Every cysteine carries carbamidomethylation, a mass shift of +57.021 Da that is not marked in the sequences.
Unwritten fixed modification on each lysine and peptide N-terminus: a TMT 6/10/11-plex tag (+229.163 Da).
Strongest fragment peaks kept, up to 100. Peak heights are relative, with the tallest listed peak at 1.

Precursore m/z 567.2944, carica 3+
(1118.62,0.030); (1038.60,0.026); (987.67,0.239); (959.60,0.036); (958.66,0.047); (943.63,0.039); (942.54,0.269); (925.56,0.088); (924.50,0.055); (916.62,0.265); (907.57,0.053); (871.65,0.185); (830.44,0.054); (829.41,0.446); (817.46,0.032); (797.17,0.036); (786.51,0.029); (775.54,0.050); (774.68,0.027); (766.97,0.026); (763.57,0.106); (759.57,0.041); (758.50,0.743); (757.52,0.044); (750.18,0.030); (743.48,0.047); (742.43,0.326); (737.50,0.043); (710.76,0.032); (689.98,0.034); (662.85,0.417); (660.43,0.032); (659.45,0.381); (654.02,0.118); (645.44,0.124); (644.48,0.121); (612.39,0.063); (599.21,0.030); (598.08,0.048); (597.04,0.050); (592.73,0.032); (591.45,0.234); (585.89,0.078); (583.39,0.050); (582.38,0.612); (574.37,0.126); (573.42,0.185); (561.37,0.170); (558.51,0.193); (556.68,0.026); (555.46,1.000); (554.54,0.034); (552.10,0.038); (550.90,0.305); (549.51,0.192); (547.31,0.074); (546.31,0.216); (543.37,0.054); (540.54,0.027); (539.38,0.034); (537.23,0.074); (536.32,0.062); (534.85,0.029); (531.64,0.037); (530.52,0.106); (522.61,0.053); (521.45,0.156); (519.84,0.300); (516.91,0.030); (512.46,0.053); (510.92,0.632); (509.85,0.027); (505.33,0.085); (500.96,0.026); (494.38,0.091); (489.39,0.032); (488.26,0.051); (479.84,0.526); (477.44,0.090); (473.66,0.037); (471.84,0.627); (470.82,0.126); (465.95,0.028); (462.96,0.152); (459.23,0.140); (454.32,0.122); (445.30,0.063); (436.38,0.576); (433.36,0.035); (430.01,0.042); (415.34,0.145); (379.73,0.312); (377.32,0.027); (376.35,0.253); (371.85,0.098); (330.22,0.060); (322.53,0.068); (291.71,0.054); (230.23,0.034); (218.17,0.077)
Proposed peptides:
1. SNDLVLSCPYFR (0.99)
Mods: only the fixed ones; Molecular formula: C73[13C]4H119N18[15N]O22S; Calculated mass: 1698.8602 Da; Precursor error: +0.7 ppm; Bond coverage: 7 of 11; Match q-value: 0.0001; Protein: Signal-induced proliferation-associated 1-like protein 2 (SIPA1L2, Q9P2F8); Protein's organism: Homo sapiens; Precursor neutral mass: 1698.861 Da; Order taken from the database: S1-D3, P9-F11
Peak identities:
ion	m/z
b5	758.50
y7^2	471.84
y4	582.38
b6^2	436.38
b7^2	479.84
y6	829.41
b4	659.45
y5	742.43
b8-H2O^2	550.90
y7	942.54
b3	546.31
b6	871.65
p-H2O^3	561.37
y8^2	521.45
y7-H2O^2	462.96
y6^2	415.34
b7-H2O^2	470.82
b11^2	763.57
y5^2	371.85
b3 iso1	547.31
y6 iso1	830.44
y4 iso1	583.39
y5 iso1	743.48
b7	958.66
b5 iso1	759.57
y7 iso1	943.63
b7 iso1	959.60
b4 iso1	660.43
b8	1118.62

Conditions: Sample species: Homo sapiens. Peptides were produced with trypsin as the protease. Acquired on Orbitrap Fusion Lumos with CID. The fragment scans are low resolution (about ±0.5 m/z).